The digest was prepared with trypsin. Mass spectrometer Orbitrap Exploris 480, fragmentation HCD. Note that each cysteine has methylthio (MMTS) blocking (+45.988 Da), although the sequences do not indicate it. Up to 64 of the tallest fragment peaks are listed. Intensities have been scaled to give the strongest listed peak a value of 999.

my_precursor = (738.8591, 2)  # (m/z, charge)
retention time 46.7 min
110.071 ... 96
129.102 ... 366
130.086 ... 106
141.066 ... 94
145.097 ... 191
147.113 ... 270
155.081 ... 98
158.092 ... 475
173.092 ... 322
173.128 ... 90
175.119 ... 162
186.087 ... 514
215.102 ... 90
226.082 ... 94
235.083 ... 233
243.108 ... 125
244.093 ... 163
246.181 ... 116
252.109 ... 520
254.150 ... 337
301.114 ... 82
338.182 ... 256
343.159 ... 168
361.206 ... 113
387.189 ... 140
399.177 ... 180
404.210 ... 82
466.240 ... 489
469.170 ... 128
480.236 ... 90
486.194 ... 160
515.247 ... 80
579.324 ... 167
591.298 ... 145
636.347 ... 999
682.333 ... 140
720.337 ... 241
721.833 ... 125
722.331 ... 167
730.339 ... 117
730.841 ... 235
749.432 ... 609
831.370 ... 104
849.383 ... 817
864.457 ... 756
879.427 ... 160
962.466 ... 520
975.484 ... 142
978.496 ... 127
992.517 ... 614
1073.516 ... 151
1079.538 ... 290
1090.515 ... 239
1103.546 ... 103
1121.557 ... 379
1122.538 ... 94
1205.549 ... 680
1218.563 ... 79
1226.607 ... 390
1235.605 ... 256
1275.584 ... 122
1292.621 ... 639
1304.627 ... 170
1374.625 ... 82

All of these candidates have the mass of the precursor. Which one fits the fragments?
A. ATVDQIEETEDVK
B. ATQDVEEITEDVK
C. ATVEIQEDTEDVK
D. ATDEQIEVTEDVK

ATVDQIEETEDVK, labeled A. Count the b and y ions that match: 13 for A, 8 for B, 7 for C and 6 for D.

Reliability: confident, 99%
Annotated peaks:
y1-18	129.102
y1-17	130.086
a2	145.097
y1	147.113
b2-18	155.081
b2	173.092
y2	246.181
b3-18	254.150
int(VDQ)	343.159
y3	361.206
b4	387.189
b5	515.247
y5	591.298
y6	720.337
precursor-17^2	730.339
y7-18	831.370
y7	849.383
y8	962.466
y9-17	1073.516
y9	1090.515
y10	1205.549
y11	1304.627